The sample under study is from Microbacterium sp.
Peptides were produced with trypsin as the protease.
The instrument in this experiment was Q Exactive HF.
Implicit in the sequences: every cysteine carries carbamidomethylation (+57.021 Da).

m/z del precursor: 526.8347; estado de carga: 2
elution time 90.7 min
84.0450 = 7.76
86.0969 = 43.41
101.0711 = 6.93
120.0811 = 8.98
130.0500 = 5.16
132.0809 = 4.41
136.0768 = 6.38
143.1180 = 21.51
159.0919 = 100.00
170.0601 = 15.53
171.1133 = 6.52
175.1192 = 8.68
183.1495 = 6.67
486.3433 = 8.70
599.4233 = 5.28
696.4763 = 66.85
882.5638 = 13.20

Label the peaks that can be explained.
mz,ion
175.1192,y1 +R
486.3433,y4 +VVL
599.4233,y5 +L
696.4763,y6 +P
882.5638,y7 +W
171.1133,b2 +AV
143.1180,a2
86.0969,L/I immonium
159.0919,W immonium

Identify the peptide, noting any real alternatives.
AVWPLVVLR - 0.99

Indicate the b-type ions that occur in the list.
b2.